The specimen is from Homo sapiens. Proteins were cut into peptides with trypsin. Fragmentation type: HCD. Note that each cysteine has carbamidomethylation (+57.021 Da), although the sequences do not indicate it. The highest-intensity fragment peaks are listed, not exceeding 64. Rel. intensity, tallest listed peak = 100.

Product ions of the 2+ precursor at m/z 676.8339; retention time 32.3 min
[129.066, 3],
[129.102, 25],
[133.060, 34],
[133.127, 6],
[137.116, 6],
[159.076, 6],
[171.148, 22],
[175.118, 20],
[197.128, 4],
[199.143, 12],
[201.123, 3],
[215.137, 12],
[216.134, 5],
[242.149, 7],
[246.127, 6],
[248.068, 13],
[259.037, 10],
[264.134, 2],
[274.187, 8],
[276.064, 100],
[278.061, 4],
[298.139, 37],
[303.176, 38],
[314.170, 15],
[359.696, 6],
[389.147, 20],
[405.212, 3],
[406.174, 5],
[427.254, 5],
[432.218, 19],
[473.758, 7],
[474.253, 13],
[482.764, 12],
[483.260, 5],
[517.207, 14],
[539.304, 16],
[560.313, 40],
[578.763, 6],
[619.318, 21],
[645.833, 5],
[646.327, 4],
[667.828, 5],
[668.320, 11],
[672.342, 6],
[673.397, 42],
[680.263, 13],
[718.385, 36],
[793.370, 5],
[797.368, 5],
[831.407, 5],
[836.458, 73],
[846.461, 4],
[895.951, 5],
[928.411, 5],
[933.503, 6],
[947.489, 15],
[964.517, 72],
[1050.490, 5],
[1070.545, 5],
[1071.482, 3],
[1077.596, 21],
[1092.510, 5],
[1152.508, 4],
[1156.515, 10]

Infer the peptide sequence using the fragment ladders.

Precursor at m/z 676.8339 and 2+, hence neutral mass 1351.653 Da.

Here is the y series, read from the C-terminus and starting from water plus a proton (19.018):
y1 175.118: +156.100 = R
y2 303.176: +128.058 = Q
y3 432.218: +129.042 = E
y4 560.313: +128.095 = K
y5 673.397: +113.084 = L/I
y6 836.458: +163.061 = Y
y7 964.517: +128.059 = Q
y8 1077.596: +113.079 = L/I
Mass difference, last y ion to MH+: 275.06 = a mass that would fit C(+57.02) + D

b ladder, read from the N-terminal end, beginning with a proton (1.007):
b2 276.064: +275.057 = a mass that would fit C(+57.02) + D
b3 389.147: +113.083 = L/I
b4 517.207: +128.060 = Q
b5 680.263: +163.056 = Y
b(n) 1050.490: +370.227 = residues not identified by this step
Subtracting water and the last b ion from MH+: 284.16 = a mass that would fit Q + R

The steps fix [gap 275.057]LQYLKEQR, where a mass stands for residues that they leave open. L = Leu or Ile.

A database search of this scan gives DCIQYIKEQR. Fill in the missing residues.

Gap 275.057 -> DC(+57.02) (275.058)
Total: 1351.655 Da calculated, 1351.653 Da from the precursor.

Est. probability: 0.99
Labelled peaks: 175.118 y1 | 242.149 internal IQ | 248.068 a2 | 276.064 b2 | 303.176 y2 | 389.147 b3 | 405.212 internal IQY | 432.218 y3 | 473.758 y7-H2O²⁺ | 474.253 y7-NH3²⁺ | 482.764 y7²⁺ | 517.207 b4 | 539.304 y8²⁺ | 560.313 y4 | 619.318 y9²⁺ | 667.828 parent-H2O²⁺ | 668.320 parent-NH3²⁺ | 673.397 y5 | 680.263 b5 | 836.458 y6 | 947.489 y7-NH3 | 964.517 y7 | 1050.490 b8 | 1077.596 y8